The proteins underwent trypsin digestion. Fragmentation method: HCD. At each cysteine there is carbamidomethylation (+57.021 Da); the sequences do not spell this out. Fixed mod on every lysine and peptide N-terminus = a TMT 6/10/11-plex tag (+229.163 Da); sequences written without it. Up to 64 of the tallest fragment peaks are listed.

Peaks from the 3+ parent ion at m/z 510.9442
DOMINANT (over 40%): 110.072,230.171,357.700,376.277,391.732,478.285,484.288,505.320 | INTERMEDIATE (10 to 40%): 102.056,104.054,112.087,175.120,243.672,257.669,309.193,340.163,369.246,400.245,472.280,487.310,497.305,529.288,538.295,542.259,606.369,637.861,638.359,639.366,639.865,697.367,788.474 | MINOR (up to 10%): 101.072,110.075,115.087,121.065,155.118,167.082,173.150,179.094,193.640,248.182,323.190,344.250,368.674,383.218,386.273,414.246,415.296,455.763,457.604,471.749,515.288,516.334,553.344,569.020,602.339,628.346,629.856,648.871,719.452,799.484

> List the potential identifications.
RQMS[+79.9663]LTEK [firm, 99%]

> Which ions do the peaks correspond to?
- 478.285: precursor-H3PO4 3+
- 230.171: intact tag
- 357.700: b4-H3PO4 2+
- 376.277: y1
- 505.320: y2
- 257.669: b2 2+
- 606.369: y3
- 102.056: immonium E
- 497.305: b2-NH3
- 104.054: immonium M
- 487.310: y2-H2O
- 529.288: b7-H3PO4 2+
- 112.087: immonium R-NH3
- 788.474: y5-H3PO4
- 628.346: b3-NH3
- 323.190: b3 2+
- 101.072: immonium Q
- 193.640: b1 2+
- 719.452: y4
- 386.273: b1
- 414.246: b5-H3PO4 2+